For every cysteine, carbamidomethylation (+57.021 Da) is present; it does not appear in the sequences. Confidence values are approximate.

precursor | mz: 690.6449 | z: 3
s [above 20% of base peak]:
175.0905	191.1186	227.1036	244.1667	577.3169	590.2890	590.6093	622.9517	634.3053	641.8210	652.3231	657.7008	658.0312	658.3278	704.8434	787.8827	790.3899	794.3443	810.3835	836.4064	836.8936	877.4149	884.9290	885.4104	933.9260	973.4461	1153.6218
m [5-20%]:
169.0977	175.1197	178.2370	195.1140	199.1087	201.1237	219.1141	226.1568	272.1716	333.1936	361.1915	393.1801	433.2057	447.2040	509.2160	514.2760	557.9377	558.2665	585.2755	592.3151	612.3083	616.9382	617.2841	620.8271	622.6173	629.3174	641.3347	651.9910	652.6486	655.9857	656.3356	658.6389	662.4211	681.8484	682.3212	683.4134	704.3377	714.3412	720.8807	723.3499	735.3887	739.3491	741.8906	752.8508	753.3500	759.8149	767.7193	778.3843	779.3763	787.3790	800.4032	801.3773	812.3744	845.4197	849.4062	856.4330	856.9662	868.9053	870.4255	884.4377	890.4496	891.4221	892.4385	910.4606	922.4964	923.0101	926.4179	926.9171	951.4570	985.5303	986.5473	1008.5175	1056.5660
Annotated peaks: 333.1936 [y2], 800.4032 [y6], 620.8271 [y10++], 656.3356 [y11++], 778.3843 [y13++], 219.1141 [b2], 910.4606 [y7-H2O], 612.3083 [y10-NH3++], 877.4149 [y15-H3PO4++], 191.1186 [a2]
Proposed sequence: AFS(ph)EDEALAQQDSKHWK
Match confidence: good, 85%
Intensity explained: 9% | Cleavages seen: 6 of 16 | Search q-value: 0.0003 | Organism: Mus musculus

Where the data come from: In terms of species, the sample is from Mus musculus. Recorded for this sample: strain: C57; material: sensorimotor cortex homogenate; treatment: alpha-synuclein preformed fibrils; time: 3 months post-injection; extract: phosphopeptide enrichment (PolyMAC). Cleaved with trypsin. The measurements used Orbitrap Fusion Lumos as the mass spectrometer and HCD for fragmentation.